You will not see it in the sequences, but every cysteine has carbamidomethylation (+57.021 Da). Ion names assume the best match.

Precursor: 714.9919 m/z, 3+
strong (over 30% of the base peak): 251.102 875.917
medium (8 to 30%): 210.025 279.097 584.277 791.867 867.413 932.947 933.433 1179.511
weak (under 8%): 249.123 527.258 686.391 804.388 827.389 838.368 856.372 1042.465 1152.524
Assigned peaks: 527.258 = y_4, 856.372 = y_7 +EAE, 1042.465 = y_8 +W, 1179.511 = y_9 +H, 791.867 = y_12^2 +FQK, 827.389 = y_13^2 +A, 875.917 = y_14^2 +P, 584.277 = y_14^3, 932.947 = y_15^2 +N, 279.097 = b_2 +DY, 838.368 = y_7-H2O, 867.413 = y_14-NH3^2, 251.102 = a_2
ID: DYNPAFQKHWEAEHNEK
Chance of being right: 0.99
Modified residues: none
Molecular formula: C96H131N27O30
Monoisotopic mass: 2141.9555 Da
Precursor mass error: -0.8 ppm
Protein match: Sulfate ABC transporter (sbp-I, Q88EZ5)
Protein's organism: Pseudomonas putida
Precursor neutral mass: 2141.954 Da

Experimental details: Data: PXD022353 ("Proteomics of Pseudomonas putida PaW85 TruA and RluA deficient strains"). organism=Pseudomonas putida KT2440. Sample conditions: strain: PaW85 (KT2440 isogenic); material: whole cells; genotype: truA deletion; medium: M9 glucose + casamino acids; time: mid-log phase. Digestion was done with trypsin. These spectra were measured on LTQ Orbitrap XL.